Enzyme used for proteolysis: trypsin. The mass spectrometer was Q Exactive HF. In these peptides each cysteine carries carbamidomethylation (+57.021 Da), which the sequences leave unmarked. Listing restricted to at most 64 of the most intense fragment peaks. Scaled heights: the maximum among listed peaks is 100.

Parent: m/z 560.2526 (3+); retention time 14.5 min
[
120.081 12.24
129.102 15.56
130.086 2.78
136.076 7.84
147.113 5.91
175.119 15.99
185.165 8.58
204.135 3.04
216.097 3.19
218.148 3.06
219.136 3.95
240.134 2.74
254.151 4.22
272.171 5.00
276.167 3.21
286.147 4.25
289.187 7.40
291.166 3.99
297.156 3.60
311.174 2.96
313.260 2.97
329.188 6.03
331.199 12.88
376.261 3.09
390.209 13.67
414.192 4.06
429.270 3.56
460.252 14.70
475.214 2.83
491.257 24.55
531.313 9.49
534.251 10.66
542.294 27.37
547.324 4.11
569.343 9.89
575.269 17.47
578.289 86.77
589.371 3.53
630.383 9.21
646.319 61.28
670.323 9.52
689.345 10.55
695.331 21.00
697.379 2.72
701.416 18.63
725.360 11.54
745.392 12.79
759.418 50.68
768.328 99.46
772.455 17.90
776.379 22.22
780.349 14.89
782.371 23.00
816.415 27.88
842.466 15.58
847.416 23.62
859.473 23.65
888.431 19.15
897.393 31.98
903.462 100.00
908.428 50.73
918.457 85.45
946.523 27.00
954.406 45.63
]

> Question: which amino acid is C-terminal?
Arginine (R)

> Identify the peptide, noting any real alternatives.
- FREGYDEGFSTSQR - very strong

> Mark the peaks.
- 768.328: b6
- 578.289: y5
- 954.406: b8
- 491.257: y4
- 782.371: y7
- 175.119: y1
- 390.209: y3
- 120.081: imm. F
- 725.360: y6
- 136.076: imm. Y
- 286.147: y2-NH3

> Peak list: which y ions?
y1, y3, y4, y5, y6 and y7.

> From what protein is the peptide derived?
Putative rRNA methyltransferase (CHLRE_12g529500v5, A0A2K3D4Q6), residues 241 to 254.

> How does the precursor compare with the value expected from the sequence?
From the calculated m/z, 560.2534, an error of -1.4 ppm follows.

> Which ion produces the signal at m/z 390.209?
The ion at m/z 390.209 is y3, corresponding to the last 3 residues (SQR), charge 1+.